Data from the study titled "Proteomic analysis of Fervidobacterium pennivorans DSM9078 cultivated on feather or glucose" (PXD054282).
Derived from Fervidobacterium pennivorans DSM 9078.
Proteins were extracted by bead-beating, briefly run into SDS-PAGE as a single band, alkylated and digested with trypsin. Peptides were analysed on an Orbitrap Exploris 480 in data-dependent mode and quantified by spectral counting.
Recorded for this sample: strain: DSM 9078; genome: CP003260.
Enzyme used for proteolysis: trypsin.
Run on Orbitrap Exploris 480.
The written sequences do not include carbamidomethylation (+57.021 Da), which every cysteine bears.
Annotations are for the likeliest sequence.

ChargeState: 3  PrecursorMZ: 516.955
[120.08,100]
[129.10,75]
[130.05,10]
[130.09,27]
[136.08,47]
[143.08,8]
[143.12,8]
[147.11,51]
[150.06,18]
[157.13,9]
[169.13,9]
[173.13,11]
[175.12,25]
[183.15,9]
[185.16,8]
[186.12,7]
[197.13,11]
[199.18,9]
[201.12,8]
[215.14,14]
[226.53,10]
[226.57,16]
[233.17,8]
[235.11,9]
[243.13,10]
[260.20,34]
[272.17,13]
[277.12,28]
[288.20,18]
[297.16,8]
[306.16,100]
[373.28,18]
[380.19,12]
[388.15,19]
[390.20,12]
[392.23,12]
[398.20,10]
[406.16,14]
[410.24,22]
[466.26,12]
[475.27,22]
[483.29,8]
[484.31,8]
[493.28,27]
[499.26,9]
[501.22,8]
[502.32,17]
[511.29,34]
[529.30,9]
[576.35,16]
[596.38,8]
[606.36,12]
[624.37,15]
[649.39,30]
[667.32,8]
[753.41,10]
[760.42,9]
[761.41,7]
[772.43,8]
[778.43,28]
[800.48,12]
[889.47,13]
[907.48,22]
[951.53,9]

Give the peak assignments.
147.11 = y1, 260.20 = y2, 373.28 = y3, 502.32 = y4, 649.39 = y5, 778.43 = y6, 907.48 = y7, 529.30 = b5, 129.10 = y1-H2O, 130.09 = y1-NH3, 760.42 = y6-H2O, 761.41 = y6-NH3, 889.47 = y7-H2O, 297.16 = b3-H2O, 410.24 = b4-H2O, 624.37 = b6-H2O, 753.41 = b7-H2O, 388.15 = internal-EEF-H2O, 390.20 = internal-FEI, 406.16 = internal-EEF, 120.08 = F immonium

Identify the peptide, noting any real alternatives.
EGKLTLEEFEIIK - near certain